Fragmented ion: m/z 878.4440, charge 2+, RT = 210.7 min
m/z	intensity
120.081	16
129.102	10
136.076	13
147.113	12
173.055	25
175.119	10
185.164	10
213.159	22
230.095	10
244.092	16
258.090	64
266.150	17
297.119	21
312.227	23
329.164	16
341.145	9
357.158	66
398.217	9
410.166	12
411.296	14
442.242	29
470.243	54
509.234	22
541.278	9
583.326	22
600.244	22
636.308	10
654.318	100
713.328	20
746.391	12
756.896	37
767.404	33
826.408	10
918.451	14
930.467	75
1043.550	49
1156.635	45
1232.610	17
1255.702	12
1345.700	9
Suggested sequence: [+43.0058]-EAPC[+57.0215]VLIYIPDGHTK, probability 90%
Elemental formula: C78H122N20O24S
Explained intensity: 79%
Bond coverage: 11 of 14
Protein: Bifunctional glutamate/proline--tRNA ligase (EPRS1, P07814)
Organism: Homo sapiens
Measured neutral mass: 1754.873 Da
Explained peaks: 129.102 = y1-H2O, 136.076 = Y immonium, 147.113 = y1, 173.055 = b1, 185.164 = VL-CO internal, 213.159 = VL internal, 230.095 = PC[+57.0215]-CO internal, 244.092 = b2, 258.090 = PC[+57.0215] internal, 341.145 = b3, 357.158 = PC[+57.0215]V internal, 442.242 = y4, 470.243 = PC[+57.0215]VL internal, 583.326 = PC[+57.0215]VLI internal, 600.244 = b5, 636.308 = y6-H2O, 654.318 = y6, 713.328 = b6, 746.391 = PC[+57.0215]VLIY internal, 756.896 = y13++, 767.404 = y7, 826.408 = b7, 930.467 = y8, 1043.550 = y9, 1156.635 = y10, 1255.702 = y11

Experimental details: Sampled organism(s): Homo sapiens. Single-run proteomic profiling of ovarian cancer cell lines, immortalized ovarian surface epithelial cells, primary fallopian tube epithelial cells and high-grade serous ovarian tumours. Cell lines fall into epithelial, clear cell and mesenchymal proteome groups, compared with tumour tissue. Sample details: material: cell line; strain: 59M. Digested with trypsin. MS/MS fragmentation: HCD.